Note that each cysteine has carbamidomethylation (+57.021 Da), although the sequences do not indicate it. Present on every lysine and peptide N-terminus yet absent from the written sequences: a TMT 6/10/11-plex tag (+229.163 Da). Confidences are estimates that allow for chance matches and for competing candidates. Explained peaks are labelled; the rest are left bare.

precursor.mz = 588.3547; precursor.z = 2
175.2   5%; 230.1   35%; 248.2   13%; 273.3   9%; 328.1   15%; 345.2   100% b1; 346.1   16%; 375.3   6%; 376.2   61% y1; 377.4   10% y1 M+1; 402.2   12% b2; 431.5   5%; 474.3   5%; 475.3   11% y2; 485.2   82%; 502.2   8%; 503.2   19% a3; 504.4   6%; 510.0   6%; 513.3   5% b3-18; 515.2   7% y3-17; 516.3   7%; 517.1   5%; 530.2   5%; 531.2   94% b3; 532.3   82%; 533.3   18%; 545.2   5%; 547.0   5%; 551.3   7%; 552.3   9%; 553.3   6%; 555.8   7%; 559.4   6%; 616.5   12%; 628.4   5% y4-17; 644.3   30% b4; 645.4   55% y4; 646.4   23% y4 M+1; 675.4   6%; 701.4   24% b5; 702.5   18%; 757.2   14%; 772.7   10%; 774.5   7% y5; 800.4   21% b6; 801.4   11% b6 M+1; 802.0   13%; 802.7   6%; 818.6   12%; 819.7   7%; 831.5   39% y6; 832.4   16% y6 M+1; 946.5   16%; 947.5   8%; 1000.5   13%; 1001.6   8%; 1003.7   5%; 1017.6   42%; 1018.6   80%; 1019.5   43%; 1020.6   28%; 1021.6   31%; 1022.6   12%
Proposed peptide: DGEIGVK
Estimated confidence: 99%
Modifications: only the fixed ones | Calculated monoisotopic mass: 1174.6963 Da | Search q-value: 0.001 | Measured neutral mass: 1174.695 Da

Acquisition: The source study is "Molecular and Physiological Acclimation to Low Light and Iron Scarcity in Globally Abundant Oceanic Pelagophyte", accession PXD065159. Species: Pelagomonas calceolata. Experimental condition: strain: CCMP1756; material: cells; medium: Aquil synthetic seawater; mixed conditions: iron replete, deplete and resupply at high and low light, day and night, plus pooled reference; fraction: 3. Protein cleavage by trypsin. Note that the data were acquired on LTQ Orbitrap Velos with CID fragmentation. Expect fragment mass errors of up to 0.5 m/z.